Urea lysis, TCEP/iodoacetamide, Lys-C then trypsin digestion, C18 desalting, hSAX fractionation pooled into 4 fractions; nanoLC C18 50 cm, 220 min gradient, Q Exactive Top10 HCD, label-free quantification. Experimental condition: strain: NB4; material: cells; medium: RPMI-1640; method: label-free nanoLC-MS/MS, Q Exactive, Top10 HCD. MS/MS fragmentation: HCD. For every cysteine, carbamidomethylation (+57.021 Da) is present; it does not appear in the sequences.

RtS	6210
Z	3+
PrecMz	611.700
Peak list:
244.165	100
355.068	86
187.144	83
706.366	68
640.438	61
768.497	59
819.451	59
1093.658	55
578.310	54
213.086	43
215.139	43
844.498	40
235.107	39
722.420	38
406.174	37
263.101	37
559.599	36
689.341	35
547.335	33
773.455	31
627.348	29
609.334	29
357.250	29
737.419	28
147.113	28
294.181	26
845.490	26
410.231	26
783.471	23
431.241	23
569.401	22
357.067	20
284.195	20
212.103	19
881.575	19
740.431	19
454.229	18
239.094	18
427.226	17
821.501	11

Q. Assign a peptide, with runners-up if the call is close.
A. TIAQGGVLPN(+0.98)IQAVLLPK
Reliability: 0.99

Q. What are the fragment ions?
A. y1 = 147.113, a2 = 187.144, internal PN(+0.98) = 213.086, b2 = 215.139, y2 = 244.165, internal AVL = 284.195, y3 = 357.250, b5-NH3 = 454.229, y10²⁺ = 547.335, y5 = 569.401, b7-H2O = 609.334, b7 = 627.348, y6 = 640.438, b8-H2O = 722.420, b8 = 740.431, y7 = 768.497, y8 = 881.575, y10 = 1093.658

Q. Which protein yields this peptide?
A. Histone H2A type 1-A (H2AC1, Q96QV6), residues 102 to 119 (shared; other genes: 12).

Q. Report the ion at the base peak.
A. The annotation at m/z 244.165 is y2, which stands for the last 2 residues (PK), charge 1+.

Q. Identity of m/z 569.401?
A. m/z 569.401 is assigned as y5, that is, the last 5 residues (VLLPK), charge 1+.

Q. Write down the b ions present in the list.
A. b2, b7 and b8.